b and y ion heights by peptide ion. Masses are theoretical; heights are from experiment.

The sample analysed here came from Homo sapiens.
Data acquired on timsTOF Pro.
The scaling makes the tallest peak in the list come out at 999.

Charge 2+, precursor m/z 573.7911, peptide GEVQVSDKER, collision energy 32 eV
- 286.140 [683] b3+
- 304.162 [171] y2+
- 414.198 [301] b4+
- 432.257 [477] y3+
- 513.267 [367] b5+
- 547.283 [346] y4+
- 634.315 [949] y5+
- 733.384 [753] y6+
- 843.421 [176] b8+
- 861.442 [999] y7+
- 960.511 [241] y8+
- 972.463 [206] b9+

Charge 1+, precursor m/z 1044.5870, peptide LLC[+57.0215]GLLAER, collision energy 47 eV
- 304.162 [360] y2+
- 375.199 [706] y3+
- 444.228 [906] b4+
- 557.312 [999] b5+
- 601.367 [986] y5+
- 658.388 [440] y6+
- 670.396 [733] b6+
- 741.433 [666] b7+
- 818.419 [306] y7+
- 870.475 [386] b8+

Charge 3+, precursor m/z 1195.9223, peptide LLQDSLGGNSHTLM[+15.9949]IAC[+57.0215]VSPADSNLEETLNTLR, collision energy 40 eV
- 389.251 [482] y3+
- 503.294 [508] y4+
- 616.378 [86] y5+
- 717.425 [224] y6+
- 727.398 [491] b7+
- 742.364 [422] b14++
- 786.897 [568] y14++
- 798.906 [715] b15++
- 830.413 [612] y15++
- 834.425 [353] b16++
- 846.468 [267] y7+
- 914.440 [551] b17++
- 959.962 [500] y17++
- 963.974 [999] b18++
- 985.495 [336] b10+
- 995.481 [241] y18++
- 1007.490 [448] b19++
- 1056.017 [362] b20++
- 1088.595 [86] y9+
- 1125.541 [267] y20++
- 1149.049 [560] b22++
- 1192.565 [353] b23++
- 1202.638 [319] y10+
- 1223.601 [672] b12+
- 1249.586 [422] b24++
- 1306.128 [844] b25++
- 1370.649 [233] b26++
- 1435.171 [258] b27++
- 1483.721 [344] b14+
- 1572.786 [353] y14+
- 1596.805 [344] b15+
- 1599.258 [766] b30++
- 1659.818 [276] y15+

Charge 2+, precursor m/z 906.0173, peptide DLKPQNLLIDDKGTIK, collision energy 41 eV
- 260.197 [860] y2+
- 357.213 [923] b3+
- 418.266 [480] y4+
- 454.266 [278] b4+
- 546.361 [999] y5+
- 582.325 [152] b5+
- 661.388 [126] y6+
- 776.415 [734] y7+
- 809.452 [417] b7+
- 889.499 [645] y8+
- 922.536 [759] b8+
- 1002.583 [531] y9+
- 1035.620 [139] b9+
- 1115.667 [658] y10+
- 1150.647 [721] b10+
- 1454.821 [354] y13+

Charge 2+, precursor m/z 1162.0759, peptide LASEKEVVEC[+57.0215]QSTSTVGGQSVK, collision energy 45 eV
- 529.298 [788] b5+
- 575.315 [710] y6+
- 757.409 [999] b7+
- 775.431 [644] y8+
- 856.477 [466] b8+
- 963.511 [422] y10+